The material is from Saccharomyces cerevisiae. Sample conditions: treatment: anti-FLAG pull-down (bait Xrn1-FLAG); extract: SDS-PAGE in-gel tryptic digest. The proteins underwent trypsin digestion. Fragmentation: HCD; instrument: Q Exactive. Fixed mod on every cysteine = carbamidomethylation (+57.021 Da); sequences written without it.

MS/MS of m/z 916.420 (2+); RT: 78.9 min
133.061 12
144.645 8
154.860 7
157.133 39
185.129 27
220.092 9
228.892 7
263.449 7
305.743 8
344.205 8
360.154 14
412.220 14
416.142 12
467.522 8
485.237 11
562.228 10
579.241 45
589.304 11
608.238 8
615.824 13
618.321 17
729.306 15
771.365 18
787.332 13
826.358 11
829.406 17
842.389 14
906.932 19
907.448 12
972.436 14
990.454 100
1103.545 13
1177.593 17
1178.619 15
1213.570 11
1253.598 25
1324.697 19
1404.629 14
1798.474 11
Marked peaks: y1 133.061, y2 220.092, y5 579.241, y9 990.454, y10 1103.545, y13 1404.629, b2 185.129, b5 485.237, b7 729.306, b8 842.389, b12 1253.598, y9-H2O 972.436, a2 157.133, internal PFD 360.154, internal PKGE 412.220, internal ENGD 416.142
Leading candidate: AIENGDEIPKGEPFDSN
How sure: 99%
PTMs: none | Elemental formula: C78H118N20O31 | Calculated mass: 1830.8272 Da | Cleavages seen: 8 of 16 | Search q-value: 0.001 | Protein: 5'-3' exoribonuclease 1 (XRN1, P22147) | Position in protein: 115-131 | Neutral mass: 1830.825 Da | Stretches of unproven order: A1-I2, E3-N4, D6-E7, P9-E12, P13-D15